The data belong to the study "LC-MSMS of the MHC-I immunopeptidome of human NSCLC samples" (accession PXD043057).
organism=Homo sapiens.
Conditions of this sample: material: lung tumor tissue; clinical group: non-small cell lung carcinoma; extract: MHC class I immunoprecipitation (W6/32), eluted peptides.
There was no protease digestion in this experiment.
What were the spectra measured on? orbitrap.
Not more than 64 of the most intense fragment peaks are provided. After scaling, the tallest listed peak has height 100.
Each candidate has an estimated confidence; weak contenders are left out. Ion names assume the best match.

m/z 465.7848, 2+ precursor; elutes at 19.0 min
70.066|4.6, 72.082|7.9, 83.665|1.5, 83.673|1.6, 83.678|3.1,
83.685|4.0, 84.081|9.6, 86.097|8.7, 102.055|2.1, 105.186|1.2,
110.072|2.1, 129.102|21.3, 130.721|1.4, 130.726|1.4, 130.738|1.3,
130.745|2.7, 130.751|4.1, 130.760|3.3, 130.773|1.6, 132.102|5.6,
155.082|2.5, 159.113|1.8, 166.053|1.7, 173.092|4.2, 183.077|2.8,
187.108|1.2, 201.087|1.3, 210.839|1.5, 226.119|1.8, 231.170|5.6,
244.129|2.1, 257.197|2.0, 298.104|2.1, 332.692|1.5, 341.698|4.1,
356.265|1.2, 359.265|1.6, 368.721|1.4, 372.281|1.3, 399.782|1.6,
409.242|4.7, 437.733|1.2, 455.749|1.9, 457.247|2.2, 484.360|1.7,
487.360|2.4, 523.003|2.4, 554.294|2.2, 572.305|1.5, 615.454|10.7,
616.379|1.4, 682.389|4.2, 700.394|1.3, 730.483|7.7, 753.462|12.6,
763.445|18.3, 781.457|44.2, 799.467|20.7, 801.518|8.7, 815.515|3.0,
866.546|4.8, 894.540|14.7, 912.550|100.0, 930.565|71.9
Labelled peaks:
72.082 immonium V
84.081 immonium K-NH3
86.097 immonium L/I
102.055 a1
132.102 y1
173.092 a2
183.077 b2-H2O
201.087 b2
231.170 y2
298.104 b3-H2O
341.698 b6-H2O²⁺
356.265 internal KKV
359.265 y3
484.360 internal KKKV
487.360 y4
554.294 b5-H2O
572.305 b5
615.454 y5
682.389 b6-H2O
700.394 b6
730.483 y6
781.457 b7-H2O
799.467 b7
801.518 y7
930.565 parent
First choice: EADKKKVL
Assignment confidence: 99%
Modified residues: none | Calculated mass: 929.5546 Da | Precursor mass error: +0.5 ppm | Explained intensity: 49% | Bonds covered: 7 of 7 | Neutral mass: 929.555 Da